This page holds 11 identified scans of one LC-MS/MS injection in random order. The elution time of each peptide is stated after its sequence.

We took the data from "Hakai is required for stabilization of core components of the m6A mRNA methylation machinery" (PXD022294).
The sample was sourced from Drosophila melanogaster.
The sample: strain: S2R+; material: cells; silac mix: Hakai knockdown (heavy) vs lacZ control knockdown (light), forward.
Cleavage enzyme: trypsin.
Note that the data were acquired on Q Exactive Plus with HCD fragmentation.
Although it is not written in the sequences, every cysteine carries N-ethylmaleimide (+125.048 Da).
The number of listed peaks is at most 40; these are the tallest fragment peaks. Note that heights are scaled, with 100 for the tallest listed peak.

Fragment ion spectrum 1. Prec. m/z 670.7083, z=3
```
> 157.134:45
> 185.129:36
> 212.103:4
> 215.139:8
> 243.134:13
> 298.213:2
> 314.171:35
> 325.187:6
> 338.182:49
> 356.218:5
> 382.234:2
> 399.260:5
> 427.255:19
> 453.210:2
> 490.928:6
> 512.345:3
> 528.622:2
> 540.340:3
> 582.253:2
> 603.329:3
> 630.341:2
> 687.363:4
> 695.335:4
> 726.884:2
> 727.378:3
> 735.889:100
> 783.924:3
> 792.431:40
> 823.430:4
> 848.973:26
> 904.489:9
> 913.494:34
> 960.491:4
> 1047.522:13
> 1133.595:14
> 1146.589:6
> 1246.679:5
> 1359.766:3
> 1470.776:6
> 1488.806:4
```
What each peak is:
735.889  y12++
338.182  y2
157.134  a2
792.431  y13++
185.129  b2
314.171  b3
913.494  y15++
848.973  y14++
427.255  b4
1047.522  y8
243.134  int. LE
904.489  y15-H2O++
215.139  int. LE-CO
325.187  int. LPN
1470.776  y12
1146.589  y9
356.218  int. LEI
399.260  a4
695.335  y5
823.430  y6
212.103  int. PN
960.491  y7
687.363  y11++
727.378  y12-NH3++
540.340  b5
512.345  a5
783.924  y13-NH3++
582.253  y4
453.210  y3
726.884  y12-H2O++
630.341  y10++
Leading candidate: ALEILPNLVSHKIEDYR, 0.99
RT: 112.7 min

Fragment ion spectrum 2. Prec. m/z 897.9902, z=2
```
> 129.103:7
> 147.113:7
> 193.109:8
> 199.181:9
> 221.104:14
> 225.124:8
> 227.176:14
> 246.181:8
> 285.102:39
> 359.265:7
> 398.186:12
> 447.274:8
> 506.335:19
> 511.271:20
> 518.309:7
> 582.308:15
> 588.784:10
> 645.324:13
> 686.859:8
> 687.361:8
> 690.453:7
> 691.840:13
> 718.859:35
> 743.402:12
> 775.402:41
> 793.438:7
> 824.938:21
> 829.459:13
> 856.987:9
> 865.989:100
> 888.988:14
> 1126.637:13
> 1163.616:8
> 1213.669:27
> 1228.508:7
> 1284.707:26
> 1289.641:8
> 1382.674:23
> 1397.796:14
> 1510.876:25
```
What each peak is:
865.989  prec-CH4SO++
775.402  b15++
285.102  b2
718.859  b14++
1213.669  y12
1284.707  y13
1510.876  y15
824.938  b16++
511.271  b4
506.335  y4
582.308  b5
227.176  int. LL
221.104  b2-CH4SO
888.988  prec-H2O++
1397.796  y14
1126.637  y11
645.324  b13++
829.459  y16++
398.186  b3
588.784  b12++
199.181  int. LL-CO
1289.641  b13
447.274  b4-CH4SO
246.181  y2
147.113  y1
518.309  b5-CH4SO
359.265  y3
690.453  y6
129.103  y1-H2O
Leading candidate: HM[Oxidation]LLASGGGQHAIFLVK, 0.99
RT: 75.7 min

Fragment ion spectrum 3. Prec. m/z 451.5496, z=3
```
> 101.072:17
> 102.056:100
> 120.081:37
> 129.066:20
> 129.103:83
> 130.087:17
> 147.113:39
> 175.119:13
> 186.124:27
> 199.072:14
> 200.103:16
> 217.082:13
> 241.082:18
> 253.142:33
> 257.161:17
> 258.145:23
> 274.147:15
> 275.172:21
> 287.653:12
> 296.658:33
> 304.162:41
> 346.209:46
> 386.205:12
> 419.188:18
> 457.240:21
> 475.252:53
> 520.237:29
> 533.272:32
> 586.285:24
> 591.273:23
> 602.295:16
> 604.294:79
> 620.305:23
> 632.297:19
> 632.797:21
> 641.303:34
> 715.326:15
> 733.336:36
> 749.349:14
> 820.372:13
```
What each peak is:
102.056  imm. E
129.103  y1-H2O
604.294  y5
475.252  y4
346.209  y3
147.113  y1
120.081  imm. F
733.336  y6
641.303  y11++
533.272  b5
186.124  int. GK
586.285  y5-H2O
258.145  y2-NH3
620.305  b6
457.240  y4-H2O
632.797  y11-H2O++ 13C
275.172  y2
129.066  b2
632.297  y11-H2O++
130.087  y1-NH3
257.161  b3
101.072  a2
200.103  int. AQ
602.295  b6-H2O
715.326  y6-H2O
749.349  b7
199.072  int. SE-H2O
217.082  int. SE
820.372  y7
386.205  b4
Leading candidate: AGKEFSEEEAQK, 0.99
RT: 19.0 min

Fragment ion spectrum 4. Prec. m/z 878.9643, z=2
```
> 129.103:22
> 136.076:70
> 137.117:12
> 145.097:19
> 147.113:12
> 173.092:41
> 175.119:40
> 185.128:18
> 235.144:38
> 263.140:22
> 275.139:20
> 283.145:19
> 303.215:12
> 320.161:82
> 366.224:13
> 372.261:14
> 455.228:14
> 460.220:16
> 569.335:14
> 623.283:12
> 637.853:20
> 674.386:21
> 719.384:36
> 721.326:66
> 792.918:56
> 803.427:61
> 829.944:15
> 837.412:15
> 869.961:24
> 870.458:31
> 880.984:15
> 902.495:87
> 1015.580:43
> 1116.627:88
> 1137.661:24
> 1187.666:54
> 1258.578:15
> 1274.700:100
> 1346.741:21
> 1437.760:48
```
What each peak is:
1274.700  y11
1116.627  y9
902.495  y7
320.161  b3
136.076  imm. Y
803.427  y6
792.918  y13++
1187.666  y10
1437.760  y12
1015.580  y8
173.092  b2
175.119  y1
719.384  y12++
870.458  prec-H2O++ 13C
869.961  prec-H2O++
674.386  y5
637.853  y11++
145.097  a2
837.412  b8-H2O
623.283  b6-H2O
303.215  y2
Leading candidate: TAFYSATLVEEELKR, 0.99
RT: 107.6 min

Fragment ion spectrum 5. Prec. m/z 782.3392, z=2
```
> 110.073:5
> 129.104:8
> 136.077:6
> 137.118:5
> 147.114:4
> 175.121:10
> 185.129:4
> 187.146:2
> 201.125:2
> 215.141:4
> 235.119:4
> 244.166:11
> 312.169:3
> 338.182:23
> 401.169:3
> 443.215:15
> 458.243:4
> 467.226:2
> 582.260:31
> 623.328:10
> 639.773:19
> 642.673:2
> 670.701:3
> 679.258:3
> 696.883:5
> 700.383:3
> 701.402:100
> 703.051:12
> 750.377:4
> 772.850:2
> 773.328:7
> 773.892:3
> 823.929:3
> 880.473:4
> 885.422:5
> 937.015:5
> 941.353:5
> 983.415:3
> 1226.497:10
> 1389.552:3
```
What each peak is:
582.260  y8++
338.182  y2
639.773  y9++
443.215  y6++
1226.497  b10
623.328  y4
175.121  y1
773.328  prec-H2O++
136.077  imm. Y
941.353  b8
885.422  y6
983.415  y7-NH3
401.169  b4
679.258  b6
1389.552  b11
467.226  y3
Leading candidate: LGDDYDFDREYR, 0.99
RT: 67.3 min

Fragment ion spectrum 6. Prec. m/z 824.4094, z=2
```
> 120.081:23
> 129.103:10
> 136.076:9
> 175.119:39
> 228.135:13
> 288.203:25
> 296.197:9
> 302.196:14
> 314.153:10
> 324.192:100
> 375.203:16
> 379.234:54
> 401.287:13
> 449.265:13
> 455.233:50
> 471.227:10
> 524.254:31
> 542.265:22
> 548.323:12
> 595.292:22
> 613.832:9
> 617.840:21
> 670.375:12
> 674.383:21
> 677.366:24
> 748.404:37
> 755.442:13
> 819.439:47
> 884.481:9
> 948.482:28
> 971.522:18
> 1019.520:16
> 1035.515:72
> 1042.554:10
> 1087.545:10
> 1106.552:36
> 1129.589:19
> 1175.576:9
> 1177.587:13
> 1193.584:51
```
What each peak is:
324.192  b3
1035.515  y9
1193.584  y11
455.233  b4
819.439  y7
175.119  y1
748.404  y6
1106.552  y10
524.254  b5-H2O
948.482  y8
288.203  y2
677.366  y5
542.265  b5
595.292  b6-H2O
1129.589  y11-CH4SO
971.522  y9-CH4SO
755.442  y7-CH4SO
401.287  y3
548.323  y4
1042.554  y10-CH4SO
1175.576  y11-H2O
296.197  a3
884.481  y8-CH4SO
Leading candidate: [Gln->pyro-Glu]-QVLMSASEAAEM[Oxidation]ILR, 0.99
RT: 153.3 min

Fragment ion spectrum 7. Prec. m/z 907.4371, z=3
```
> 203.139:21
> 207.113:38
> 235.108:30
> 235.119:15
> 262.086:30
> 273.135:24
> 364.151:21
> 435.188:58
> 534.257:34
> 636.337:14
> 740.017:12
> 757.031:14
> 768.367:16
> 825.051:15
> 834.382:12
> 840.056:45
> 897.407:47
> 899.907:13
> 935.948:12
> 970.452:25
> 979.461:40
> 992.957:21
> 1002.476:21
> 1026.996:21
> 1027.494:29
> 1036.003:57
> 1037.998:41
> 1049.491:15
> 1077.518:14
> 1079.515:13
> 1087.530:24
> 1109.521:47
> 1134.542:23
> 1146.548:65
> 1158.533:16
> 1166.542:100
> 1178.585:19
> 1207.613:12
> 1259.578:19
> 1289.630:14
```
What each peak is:
1166.542  b21++
435.188  b4
1036.003  b19++
1109.521  b20++
979.461  b18++
207.113  a2
534.257  b5
262.086  int. M[Oxidation]N
235.108  b2
1027.494  b19-NH3++
970.452  b18-H2O++
1134.542  y20-H2O++
364.151  b3
1026.996  b19-H2O++
203.139  y2
1259.578  b22++
768.367  b7
235.119  int. PH
1079.515  b10
1207.613  b11
935.948  b17++
Leading candidate: SFEAVPHPDVKPM[Oxidation]AYANSLM[Oxidation]NWLA, 0.99
RT: 133.7 min

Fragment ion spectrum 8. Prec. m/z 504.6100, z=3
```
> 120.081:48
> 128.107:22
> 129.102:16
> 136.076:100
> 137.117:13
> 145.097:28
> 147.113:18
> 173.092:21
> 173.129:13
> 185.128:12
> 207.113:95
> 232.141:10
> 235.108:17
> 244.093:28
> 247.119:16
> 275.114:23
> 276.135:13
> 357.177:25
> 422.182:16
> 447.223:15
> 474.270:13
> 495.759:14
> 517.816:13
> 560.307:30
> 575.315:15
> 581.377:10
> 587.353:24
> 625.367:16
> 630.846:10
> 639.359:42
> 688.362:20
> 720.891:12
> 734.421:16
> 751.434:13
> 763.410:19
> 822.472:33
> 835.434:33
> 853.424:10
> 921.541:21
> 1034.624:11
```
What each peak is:
136.076  imm. Y
207.113  a2
120.081  imm. F
639.359  y11++
822.472  y7
244.093  int. NE
357.177  int. NEL
921.541  y8
147.113  y1
235.108  b2
129.102  y1-H2O
517.816  y9++
751.434  y6
720.891  y12++
1034.624  y9
630.846  y11-NH3++
Leading candidate: AYNELVAFKDTIK, 0.99
RT: 92.5 min

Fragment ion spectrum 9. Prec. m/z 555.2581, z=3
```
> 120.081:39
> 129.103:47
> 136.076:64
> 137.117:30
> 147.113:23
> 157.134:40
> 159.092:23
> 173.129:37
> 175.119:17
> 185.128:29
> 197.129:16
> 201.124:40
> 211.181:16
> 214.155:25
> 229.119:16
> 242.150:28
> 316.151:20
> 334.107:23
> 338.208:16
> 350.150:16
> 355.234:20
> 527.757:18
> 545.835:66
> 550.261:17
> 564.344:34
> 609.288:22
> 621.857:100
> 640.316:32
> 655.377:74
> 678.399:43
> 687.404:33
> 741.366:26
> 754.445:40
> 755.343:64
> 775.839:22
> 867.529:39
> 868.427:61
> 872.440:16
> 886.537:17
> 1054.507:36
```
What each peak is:
755.343  y8
136.076  imm. Y
868.427  y9
129.103  y1-H2O
201.124  b2
173.129  a2
1054.507  y10
640.316  y7
147.113  y1
334.107  int. SDM
159.092  imm. W
775.839  y14++
609.288  y11++
316.151  b3
527.757  y10++
Leading candidate: ISDMYWLDGGHGGQK, 0.99
RT: 79.6 min

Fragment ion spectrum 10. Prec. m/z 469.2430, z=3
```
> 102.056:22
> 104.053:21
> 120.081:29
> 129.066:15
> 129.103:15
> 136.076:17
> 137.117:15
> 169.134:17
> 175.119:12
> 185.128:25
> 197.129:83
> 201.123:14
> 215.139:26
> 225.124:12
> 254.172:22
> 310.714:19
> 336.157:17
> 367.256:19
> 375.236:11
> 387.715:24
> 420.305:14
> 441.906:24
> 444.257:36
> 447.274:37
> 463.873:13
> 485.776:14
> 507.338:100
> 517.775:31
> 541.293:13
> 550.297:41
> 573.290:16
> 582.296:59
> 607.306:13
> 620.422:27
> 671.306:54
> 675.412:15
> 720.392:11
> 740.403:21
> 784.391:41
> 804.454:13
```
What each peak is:
582.296  y9++
550.297  y9-CH4SO++
444.257  y7++
517.775  y8++
215.139  a2
387.715  y6++
102.056  a1
104.053  imm. M
573.290  y9-H2O++
485.776  y8-CH4SO++
225.124  b2-H2O
175.119  y1
375.236  y3
Leading candidate: EIEM[Oxidation]LRNELSR, 0.99
RT: 57.1 min

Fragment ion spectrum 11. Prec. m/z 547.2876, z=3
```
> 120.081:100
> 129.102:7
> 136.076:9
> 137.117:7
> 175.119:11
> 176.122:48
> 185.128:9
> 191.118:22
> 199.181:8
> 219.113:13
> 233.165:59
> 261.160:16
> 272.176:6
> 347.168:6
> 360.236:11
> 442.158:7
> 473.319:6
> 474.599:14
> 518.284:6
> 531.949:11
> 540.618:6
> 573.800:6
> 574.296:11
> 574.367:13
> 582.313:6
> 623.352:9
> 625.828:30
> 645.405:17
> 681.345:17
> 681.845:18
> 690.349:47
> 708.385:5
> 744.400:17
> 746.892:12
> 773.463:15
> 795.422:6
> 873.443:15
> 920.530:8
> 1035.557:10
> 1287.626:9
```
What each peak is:
120.081  imm. F
233.165  a2
690.349  y12++
625.828  y11++
681.845  y12-H2O++ 13C
645.405  y6
681.345  y12-H2O++
261.160  b2
773.463  y7
574.367  y5
746.892  y13++
175.119  y1
360.236  y3
1035.557  y9
920.530  y8
473.319  y4
582.313  y10++
518.284  y9++
573.800  y10-NH3++
Leading candidate: FLESQDFQATIGKR, 0.99
RT: 81.3 min